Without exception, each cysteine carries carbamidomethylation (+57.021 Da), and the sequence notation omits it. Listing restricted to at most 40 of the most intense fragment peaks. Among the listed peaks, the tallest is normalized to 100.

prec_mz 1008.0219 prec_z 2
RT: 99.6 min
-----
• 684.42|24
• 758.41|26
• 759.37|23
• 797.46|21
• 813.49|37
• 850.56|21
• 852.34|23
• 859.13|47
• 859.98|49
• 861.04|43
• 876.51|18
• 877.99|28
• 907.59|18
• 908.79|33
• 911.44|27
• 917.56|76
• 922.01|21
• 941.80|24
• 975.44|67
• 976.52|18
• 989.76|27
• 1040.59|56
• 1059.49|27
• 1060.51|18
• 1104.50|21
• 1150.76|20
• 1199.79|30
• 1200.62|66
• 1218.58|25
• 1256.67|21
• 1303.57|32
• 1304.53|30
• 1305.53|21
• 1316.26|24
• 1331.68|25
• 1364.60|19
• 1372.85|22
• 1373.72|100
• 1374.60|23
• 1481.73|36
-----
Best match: IKDDVILNEPSADAPAALY
Probability correct: 0.90
Formula: C90H143N21O31
Error: +1.7 ppm
Share of listed intensity explained: 31%
Bonds covered: 6 of 18
From protein: Integral membrane protein 2B (ITM2B, Q9Y287)
Protein's organism: Homo sapiens
Measured neutral mass: 2014.029 Da
Matched peaks: 684.42 = b6, 797.46 = b7, 911.44 = b8, 917.56 = b18^2, 975.44 = y10, 976.52 = y10 M+1, 1040.59 = b9, 1104.50 = y11, 1218.58 = y12, 1331.68 = y13, 1481.73 = b14

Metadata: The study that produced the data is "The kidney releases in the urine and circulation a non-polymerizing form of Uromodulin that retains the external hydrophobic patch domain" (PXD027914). The sample derives from Homo sapiens. Conditions of this sample: method: Orbitrap Fusion Lumos, chymotrypsin digest, CID. Digestion of the proteins employed chymotrypsin. Fragmentation: CID. Fragment masses are of low resolution, good to about 0.5 m/z.